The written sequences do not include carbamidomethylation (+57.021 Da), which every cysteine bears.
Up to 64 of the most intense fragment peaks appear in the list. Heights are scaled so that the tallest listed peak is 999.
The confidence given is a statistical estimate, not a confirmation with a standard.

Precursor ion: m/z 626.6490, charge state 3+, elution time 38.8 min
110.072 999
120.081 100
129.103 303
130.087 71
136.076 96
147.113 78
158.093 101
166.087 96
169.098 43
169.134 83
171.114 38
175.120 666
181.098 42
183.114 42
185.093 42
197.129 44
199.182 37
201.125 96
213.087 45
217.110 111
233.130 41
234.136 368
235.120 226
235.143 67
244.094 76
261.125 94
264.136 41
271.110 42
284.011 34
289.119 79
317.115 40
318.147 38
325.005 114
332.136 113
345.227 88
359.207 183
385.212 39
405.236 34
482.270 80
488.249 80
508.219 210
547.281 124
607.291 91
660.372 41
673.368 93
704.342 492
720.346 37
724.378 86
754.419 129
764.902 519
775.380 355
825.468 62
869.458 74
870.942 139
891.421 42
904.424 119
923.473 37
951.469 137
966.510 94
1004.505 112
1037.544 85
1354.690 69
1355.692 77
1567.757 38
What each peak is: 175.120 is y1, 508.219 is y4, 607.291 is y5, 704.342 is y6, 775.380 is y7, 904.424 is y8, 764.902 is y13^2, 870.942 is y15^2, 235.120 is b2, 158.093 is y1-NH3, 217.110 is b2-H2O, 332.136 is b3-H2O, 169.098 is internal-AP, 169.134 is internal-PV-CO, 185.093 is internal-PD-CO, 197.129 is internal-PV, 213.087 is internal-PD, 318.147 is internal-VMS, 724.378 is internal-PDLRQN, 110.072 is immonium H
Proposed peptide: HPDLRQNLEAPVMSDR (prob. 0.99)
Elemental formula: C78H128N26O26S | Mass error: +2.0 ppm | Matched intensity: 55% | Protein match: Probable inactive serine protease 37 (PRSS37, A4D1T9) | Residues: 146-161 | Order taken from the database: L4-L8, M13-D15

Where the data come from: The biological source of the sample is Homo sapiens. For digestion, trypsin was used. The method of fragmentation was HCD.